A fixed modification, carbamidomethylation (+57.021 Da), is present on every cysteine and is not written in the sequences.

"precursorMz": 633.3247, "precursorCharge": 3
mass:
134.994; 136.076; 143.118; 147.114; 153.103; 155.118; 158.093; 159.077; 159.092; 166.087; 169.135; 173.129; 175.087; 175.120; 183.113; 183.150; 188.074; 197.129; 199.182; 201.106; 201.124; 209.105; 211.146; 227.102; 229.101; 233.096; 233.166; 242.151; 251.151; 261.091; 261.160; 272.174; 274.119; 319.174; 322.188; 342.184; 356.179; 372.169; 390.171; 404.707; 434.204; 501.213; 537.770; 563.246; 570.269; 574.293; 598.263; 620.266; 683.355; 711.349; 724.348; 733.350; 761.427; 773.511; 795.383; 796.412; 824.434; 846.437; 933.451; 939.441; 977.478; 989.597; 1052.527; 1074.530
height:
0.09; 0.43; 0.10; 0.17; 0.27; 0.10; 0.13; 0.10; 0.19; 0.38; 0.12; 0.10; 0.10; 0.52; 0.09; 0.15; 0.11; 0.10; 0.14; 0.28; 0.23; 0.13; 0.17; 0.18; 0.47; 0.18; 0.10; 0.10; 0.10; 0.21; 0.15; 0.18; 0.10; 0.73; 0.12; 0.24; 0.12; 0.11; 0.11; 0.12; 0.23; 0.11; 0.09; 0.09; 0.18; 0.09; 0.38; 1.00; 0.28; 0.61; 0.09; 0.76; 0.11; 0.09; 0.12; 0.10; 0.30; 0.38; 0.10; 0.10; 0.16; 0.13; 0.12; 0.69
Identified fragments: 175.12 [y1 +R], 319.17 [y3 +GS], 434.20 [y4 +D], 563.25 [y5 +E], 620.27 [y6 +G], 733.35 [y7 +L], 846.44 [y8 +I], 977.48 [y9 +M], 1074.53 [y10 +P], 537.77 [y10++], 211.15 [b2 +LP], 574.29 [b5 +EYA], 711.35 [b6 +H], 356.18 [b6++], 824.43 [b7 +I], 1052.53 [b9 +PM], 158.09 [y1-NH3], 183.15 [a2], 683.36 [a6], 201.11 [int PM-CO], 209.11 [int AH], 227.10 [int PE], 229.10 [int PM], 251.15 [int HI], 322.19 [int AHI], 342.18 [int IPM], 372.17 [int YAH], 390.17 [int PEY], 501.21 [int EYAH], 598.26 [int PEYAH], 136.08 [Y immonium]
Call: LPEYAHIPMILGEDGSR
Reliability: 0.99
Explained intensity: 67% | Source protein: Glutamate--tRNA ligase (gltX, Q1PYI5) | Neutral mass: 1896.952 Da | Order not fixed by the main ion series: L1-P2, E3-A5, G15-S16

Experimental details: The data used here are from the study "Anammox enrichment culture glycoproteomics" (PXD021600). Species in the dataset: Candidatus Kuenenia stuttgartensis and Candidatus Brocadia sapporoensis. Conditions of this sample: material: enrichment culture biomass. The protease here was trypsin. The mass spectrometer used was Q Exactive, with HCD as the fragmentation method.